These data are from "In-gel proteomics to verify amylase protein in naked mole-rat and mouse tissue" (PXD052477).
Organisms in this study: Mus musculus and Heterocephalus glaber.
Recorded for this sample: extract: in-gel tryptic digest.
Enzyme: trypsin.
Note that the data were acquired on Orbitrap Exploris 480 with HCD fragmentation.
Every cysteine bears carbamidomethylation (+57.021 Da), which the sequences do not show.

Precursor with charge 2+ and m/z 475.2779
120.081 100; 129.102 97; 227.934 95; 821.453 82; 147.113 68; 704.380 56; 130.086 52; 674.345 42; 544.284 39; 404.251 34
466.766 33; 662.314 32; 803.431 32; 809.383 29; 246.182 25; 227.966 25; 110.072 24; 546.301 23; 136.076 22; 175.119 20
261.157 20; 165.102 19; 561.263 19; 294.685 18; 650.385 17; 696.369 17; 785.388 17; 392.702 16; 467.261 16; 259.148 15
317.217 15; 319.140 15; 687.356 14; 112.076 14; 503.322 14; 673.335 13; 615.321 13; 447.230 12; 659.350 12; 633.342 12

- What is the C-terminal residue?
  Residue: lysine (K).

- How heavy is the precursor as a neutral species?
  From (m/z − 1.00728) × 2 we get 948.541 Da.

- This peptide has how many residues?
  It contains 9 residues.

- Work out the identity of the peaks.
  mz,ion
147.11,y1 +K
246.18,y2 +V
317.22,y3 +A
404.25,y4 +S
503.32,y5 +V
650.39,y6 +F
821.45,y8 +GN
447.23,b4
546.30,b5 +V
633.34,b6 +S
704.38,b7 +A
803.43,b8 +V
129.10,y1-H2O
130.09,y1-NH3
615.32,b6-H2O
687.36,b7-NH3
466.77,precursor-NH3 2+
319.14,int GNF
120.08,Imm-F

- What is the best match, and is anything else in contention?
  KGNFVSAVK - 0.99

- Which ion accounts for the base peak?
  The signal at m/z 120.081 corresponds to Imm-F, namely the immonium ion of phenylalanine.

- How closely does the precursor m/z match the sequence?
  The error is +2.1 ppm, given a calculated m/z of 475.2769.

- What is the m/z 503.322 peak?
  Assignment for m/z 503.322: y5, i.e. the last 5 residues (VSAVK), charge 1+.

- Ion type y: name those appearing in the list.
  y1, y2, y3, y4, y5, y6 and y8.